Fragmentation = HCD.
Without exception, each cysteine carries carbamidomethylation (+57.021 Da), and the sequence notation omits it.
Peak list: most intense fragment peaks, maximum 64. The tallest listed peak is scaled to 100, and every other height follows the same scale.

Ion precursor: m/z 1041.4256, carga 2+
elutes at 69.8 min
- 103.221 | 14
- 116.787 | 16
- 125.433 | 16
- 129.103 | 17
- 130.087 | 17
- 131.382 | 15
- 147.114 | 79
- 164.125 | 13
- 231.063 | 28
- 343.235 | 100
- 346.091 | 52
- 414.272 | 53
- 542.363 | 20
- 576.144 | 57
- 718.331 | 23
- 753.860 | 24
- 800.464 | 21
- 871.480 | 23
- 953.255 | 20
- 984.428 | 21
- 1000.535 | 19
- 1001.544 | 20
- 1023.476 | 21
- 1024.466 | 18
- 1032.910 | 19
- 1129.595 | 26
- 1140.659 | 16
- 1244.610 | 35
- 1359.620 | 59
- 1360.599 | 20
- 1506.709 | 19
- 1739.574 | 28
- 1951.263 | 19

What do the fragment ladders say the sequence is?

For precursor m/z 1041.4256 and charge 2+: neutral mass 2080.837 Da.

y fragments, read from the C-terminus, starting with one water and one proton (19.018):
y1 147.114: +128.096 = K
y3 343.235: +196.121 = possibly P + V
y4 414.272: +71.037 = A
y5 542.363: +128.091 = K
y7 800.464: +258.101 = a gap consistent with E + E
y9 1000.535: +200.071 = possibly A + E
y10 1129.595: +129.060 = E
y11 1244.610: +115.015 = D
y12 1359.620: +115.010 = D
Spacing between the final y ion and MH+: 722.22 = an unread stretch

b ladder, starting at 1.007 for a proton, read from the N-terminus:
b2 231.063: +230.056 = a gap consistent with D + D
b3 346.091: +115.028 = D
b5 576.144: +230.053 = a gap consistent with D + D
b ion 953.255: +377.111 = an unread stretch

Across the two ladders, b 576.144 to the complement of y 1359.620: 147.09 = F

Putting the steps together: [gap 230.056]D[gap 230.053]FDDE[gap 200.071][gap 258.101]KA[gap 196.121]K. This is not a full sequence.

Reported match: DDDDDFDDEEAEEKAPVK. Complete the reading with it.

- DD: calculated 230.054, observed 230.056
- DD: calculated 230.054, observed 230.053
- EA: calculated 200.080, observed 200.071
- EE: calculated 258.085, observed 258.101
- PV: calculated 196.121, observed 196.121
Its calculated mass is 2080.823 Da, and the precursor gives 2080.837.

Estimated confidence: high, 99%
Peaks accounted for:
y3	343.235
y1	147.114
y12	1359.620
b5	576.144
y4	414.272
b3	346.091
y11	1244.610
b2	231.063
b15	1739.574
y10	1129.595
y13²⁺	753.860
y8	871.480
y7	800.464
b8	953.255
y5	542.363
y9 iso1	1001.544
y9	1000.535
precursor-NH3²⁺	1032.910
y13	1506.709
y1-H2O	129.103
y1-NH3	130.087